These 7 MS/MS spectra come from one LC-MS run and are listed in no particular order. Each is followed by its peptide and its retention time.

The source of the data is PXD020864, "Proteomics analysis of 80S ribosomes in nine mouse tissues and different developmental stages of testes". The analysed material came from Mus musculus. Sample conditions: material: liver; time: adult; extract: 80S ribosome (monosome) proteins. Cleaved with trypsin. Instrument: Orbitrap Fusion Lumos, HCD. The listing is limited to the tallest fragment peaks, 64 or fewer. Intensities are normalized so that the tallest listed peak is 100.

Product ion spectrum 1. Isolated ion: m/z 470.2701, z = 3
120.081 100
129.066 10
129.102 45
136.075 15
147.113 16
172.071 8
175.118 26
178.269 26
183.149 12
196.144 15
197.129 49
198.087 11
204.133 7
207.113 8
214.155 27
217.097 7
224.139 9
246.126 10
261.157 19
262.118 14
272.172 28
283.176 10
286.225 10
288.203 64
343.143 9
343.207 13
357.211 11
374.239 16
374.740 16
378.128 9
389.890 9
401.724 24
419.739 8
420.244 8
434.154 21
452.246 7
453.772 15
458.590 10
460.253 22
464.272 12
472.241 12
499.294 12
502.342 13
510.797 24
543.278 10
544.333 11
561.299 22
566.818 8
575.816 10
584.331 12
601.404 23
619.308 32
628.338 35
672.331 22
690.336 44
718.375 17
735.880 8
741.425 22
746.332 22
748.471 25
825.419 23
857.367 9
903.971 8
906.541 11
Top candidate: QIFNGTFVKLNK
P(correct): 0.99
Peak assignments: {"120.081": "Imm-F", "129.102": "y1-H2O", "147.113": "y1", "214.155": "a2", "224.139": "b2-H2O", "261.157": "y2", "357.211": "y3-NH3", "374.239": "y3", "374.740": "y6^2", "389.890": "y10^3", "453.772": "y8^2", "464.272": "p-H2O^3", "510.797": "y9^2", "575.816": "y10-NH3^2", "584.331": "y10^2", "601.404": "y5", "748.471": "y6", "906.541": "y8"}
Looks chimeric with: KLDDFVETGDIR, 3+, precursor 469.91. Ions: y1 175.118, y2 288.203, y4 460.253, b4 472.241, y5 561.299, b5 619.308, b6 718.375
RT: 52.2 min

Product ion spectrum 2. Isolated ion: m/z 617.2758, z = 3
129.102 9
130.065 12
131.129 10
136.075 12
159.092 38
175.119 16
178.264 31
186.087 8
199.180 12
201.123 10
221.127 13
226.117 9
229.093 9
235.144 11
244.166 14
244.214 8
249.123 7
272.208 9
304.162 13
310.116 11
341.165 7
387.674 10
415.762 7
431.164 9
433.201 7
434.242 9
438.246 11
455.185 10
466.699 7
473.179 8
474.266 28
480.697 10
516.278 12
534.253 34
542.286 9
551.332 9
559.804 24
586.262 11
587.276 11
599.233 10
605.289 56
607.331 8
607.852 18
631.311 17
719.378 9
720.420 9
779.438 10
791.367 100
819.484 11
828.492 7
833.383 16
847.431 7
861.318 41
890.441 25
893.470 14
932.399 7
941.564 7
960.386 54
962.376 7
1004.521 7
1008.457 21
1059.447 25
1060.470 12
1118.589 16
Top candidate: GDHYLC[Carbamidomethyl]DVVWATEER
P(correct): 0.99
Peak assignments: {"136.075": "Imm-Y", "159.092": "Imm-W", "175.119": "y1", "304.162": "y2", "310.116": "b3", "387.674": "y6-NH3^2", "431.164": "b7^2", "433.201": "y3", "473.179": "b4", "480.697": "b8^2", "534.253": "y4", "586.262": "b5", "587.276": "y5-H2O", "605.289": "y5", "791.367": "y6", "861.318": "b7", "890.441": "y7", "932.399": "a8", "960.386": "b8", "1059.447": "b9"}
RT: 64.5 min

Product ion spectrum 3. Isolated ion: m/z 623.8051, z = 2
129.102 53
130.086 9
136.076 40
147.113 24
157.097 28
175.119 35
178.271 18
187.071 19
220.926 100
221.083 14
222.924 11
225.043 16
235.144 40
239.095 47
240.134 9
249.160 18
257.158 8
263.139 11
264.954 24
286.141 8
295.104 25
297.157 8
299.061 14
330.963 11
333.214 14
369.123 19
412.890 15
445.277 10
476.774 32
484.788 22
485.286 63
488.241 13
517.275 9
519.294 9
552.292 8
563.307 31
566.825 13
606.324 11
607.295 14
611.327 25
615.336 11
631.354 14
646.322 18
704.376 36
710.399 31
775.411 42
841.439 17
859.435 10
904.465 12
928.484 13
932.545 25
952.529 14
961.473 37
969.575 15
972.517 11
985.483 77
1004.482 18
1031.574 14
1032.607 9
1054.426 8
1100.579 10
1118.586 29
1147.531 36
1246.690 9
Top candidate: VGEGEAGQWSVK
P(correct): 0.99
Peak assignments: {"129.102": "a2", "130.086": "y1-NH3", "147.113": "y1", "157.097": "b2", "286.141": "b3", "333.214": "y3", "519.294": "y4", "704.376": "y6", "775.411": "y7", "904.465": "y8", "961.473": "y9", "1147.531": "y11"}
Looks chimeric with: KSADTLWGIQK, 2+, precursor 623.84. Ions: y4 445.277, y5 631.354, b8 859.435, b9 972.517, b10 1100.579, y10 1118.586
RT: 38.0 min

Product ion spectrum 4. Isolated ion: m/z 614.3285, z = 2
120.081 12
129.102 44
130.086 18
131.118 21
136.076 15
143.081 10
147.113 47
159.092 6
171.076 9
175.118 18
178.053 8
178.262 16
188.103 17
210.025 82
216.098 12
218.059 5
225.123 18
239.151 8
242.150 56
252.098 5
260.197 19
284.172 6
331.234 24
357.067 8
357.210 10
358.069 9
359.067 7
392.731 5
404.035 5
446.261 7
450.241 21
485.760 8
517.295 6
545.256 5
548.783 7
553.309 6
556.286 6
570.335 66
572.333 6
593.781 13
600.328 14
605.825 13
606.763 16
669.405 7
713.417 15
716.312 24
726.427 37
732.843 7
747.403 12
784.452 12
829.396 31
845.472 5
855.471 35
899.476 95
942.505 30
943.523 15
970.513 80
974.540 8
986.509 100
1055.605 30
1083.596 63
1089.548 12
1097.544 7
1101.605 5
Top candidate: LQMEGVPLGQR
P(correct): 0.99
Peak assignments: {"175.118": "y1", "225.123": "b2-NH3", "242.150": "b2", "548.783": "y10-H2O^2", "553.309": "y5-NH3", "570.335": "y5", "669.405": "y6", "726.427": "y7", "855.471": "y8", "986.509": "y9", "1097.544": "y10-NH3"}
RT: 50.1 min

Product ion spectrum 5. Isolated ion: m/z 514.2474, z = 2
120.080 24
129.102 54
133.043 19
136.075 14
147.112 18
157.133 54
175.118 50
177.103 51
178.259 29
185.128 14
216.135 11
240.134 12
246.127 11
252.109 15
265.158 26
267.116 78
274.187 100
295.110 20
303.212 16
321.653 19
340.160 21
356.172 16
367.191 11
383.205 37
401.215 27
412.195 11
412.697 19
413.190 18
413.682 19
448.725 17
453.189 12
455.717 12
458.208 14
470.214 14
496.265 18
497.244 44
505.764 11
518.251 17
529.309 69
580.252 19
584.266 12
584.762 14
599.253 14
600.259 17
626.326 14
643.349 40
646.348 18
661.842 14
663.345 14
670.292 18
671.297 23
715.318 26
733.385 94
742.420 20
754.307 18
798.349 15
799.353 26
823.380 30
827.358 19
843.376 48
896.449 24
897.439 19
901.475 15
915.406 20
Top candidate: MYSKEDVR
P(correct): 0.99
Peak assignments: {"136.075": "Imm-Y", "175.118": "y1", "267.116": "a2", "274.187": "y2", "295.110": "b2", "367.191": "y6^2", "448.725": "y7^2", "518.251": "y4", "646.348": "y5", "733.385": "y6", "754.307": "b6", "896.449": "y7"}
Looks chimeric with: AFHNEAQVNPERK, 3+, precursor 513.93. Ions: y1 147.112, y2 303.212, b3 356.172, b4 470.214, y4 529.309, b5 599.253, y5 643.349, b6 670.292, y6 742.420, b7 798.349
RT: 10.7 min

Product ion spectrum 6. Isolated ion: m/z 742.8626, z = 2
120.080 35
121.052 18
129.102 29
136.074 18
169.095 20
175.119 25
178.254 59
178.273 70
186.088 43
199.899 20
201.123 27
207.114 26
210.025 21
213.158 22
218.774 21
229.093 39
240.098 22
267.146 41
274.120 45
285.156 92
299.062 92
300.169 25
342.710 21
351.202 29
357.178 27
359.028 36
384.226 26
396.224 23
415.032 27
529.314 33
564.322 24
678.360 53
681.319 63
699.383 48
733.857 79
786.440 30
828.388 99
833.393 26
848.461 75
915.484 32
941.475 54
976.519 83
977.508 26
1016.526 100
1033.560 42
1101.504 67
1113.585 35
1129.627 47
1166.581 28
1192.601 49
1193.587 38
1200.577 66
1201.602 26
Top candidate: QGVVC[Carbamidomethyl]IFGTGDFGK
P(correct): 0.99
Peak assignments: {"120.080": "Imm-F", "129.102": "y1-H2O", "186.088": "b2", "267.146": "b3-H2O", "285.156": "b3", "351.202": "y3", "384.226": "b4", "681.319": "y7", "733.857": "p-H2O^2", "828.388": "y8", "941.475": "y9", "1101.504": "y10", "1200.577": "y11"}
RT: 68.4 min

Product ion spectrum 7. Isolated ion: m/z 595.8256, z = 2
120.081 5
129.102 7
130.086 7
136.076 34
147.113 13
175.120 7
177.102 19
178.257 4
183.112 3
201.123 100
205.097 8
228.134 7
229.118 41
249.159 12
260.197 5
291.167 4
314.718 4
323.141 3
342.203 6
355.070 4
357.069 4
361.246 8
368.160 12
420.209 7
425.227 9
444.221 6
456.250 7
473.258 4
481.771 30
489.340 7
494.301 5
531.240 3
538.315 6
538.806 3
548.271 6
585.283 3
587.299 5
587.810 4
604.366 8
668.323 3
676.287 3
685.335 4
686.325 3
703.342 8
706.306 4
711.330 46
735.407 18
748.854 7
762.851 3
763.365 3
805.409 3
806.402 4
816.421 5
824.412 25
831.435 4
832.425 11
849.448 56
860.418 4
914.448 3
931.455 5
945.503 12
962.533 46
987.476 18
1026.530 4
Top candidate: DILNMDKTLK
P(correct): 0.99
Peak assignments: {"129.102": "y1-H2O", "130.086": "y1-NH3", "147.113": "y1", "201.123": "a2", "228.134": "int. LN", "229.118": "b2", "260.197": "y2", "342.203": "b3", "361.246": "y3", "425.227": "y7^2", "456.250": "b4", "473.258": "y8-NH3^2", "481.771": "y8^2", "489.340": "y4", "538.315": "y9^2", "604.366": "y5", "735.407": "y6", "831.435": "y7-H2O", "832.425": "y7-NH3", "849.448": "y7", "931.455": "b8", "945.503": "y8-NH3", "962.533": "y8", "1026.530": "b9-H2O"}
Looks chimeric with: GFYIYQEGSK, 2+, precursor 596.29. Ions: b2 205.097, y3 291.167, b3 368.160, y4 420.209, y5 548.271, y6 711.330, y7 824.412, y8 987.476
RT: 48.8 min